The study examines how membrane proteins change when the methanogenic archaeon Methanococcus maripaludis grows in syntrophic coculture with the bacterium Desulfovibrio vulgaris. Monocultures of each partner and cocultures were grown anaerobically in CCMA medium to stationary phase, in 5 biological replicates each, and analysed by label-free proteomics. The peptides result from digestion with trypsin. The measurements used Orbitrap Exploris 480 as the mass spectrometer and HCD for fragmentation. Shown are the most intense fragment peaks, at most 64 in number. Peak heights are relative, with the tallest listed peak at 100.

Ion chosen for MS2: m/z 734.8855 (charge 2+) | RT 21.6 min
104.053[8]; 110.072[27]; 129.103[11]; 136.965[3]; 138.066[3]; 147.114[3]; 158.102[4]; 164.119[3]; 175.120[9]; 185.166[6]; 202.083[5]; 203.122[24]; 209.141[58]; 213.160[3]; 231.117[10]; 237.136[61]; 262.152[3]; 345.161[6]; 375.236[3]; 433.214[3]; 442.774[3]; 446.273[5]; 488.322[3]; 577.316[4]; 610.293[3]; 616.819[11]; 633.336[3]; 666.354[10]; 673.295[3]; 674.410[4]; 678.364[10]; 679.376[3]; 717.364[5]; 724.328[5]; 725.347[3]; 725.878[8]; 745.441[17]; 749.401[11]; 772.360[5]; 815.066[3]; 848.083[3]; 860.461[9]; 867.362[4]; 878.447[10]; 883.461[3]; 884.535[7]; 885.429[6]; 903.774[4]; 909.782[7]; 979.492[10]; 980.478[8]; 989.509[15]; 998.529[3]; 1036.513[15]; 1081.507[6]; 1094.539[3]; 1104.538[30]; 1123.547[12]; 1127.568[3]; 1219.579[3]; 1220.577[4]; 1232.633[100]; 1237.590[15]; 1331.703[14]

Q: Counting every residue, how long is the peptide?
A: It contains 12 residues.

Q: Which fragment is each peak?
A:
175.120  y1 +R
262.152  y2 +S
375.236  y3 +L
488.322  y4 +I
674.410  y5 +W
745.441  y6 +A
860.461  y7 +D
989.509  y8 +E
1104.538  y9 +D
1232.633  y10 +K
616.819  y10++
1331.703  y11 +V
666.354  y11++
237.136  b2 +HV
724.328  b6
1094.539  b9 +AWI
209.141  a2
725.878  precursor-H2O++
110.072  imm H

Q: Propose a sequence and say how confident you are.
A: HVKDEDAWILSR
Reliability: firm
Likely interfering peptide: MVNSGTEATMSALR (2+), giving b2 231.117, b3 345.161, y4 446.273, y5 577.316, y6 678.364, y7 749.401, y8 878.447, y9 979.492, y10 1036.513, y11 1123.547, y12 1237.590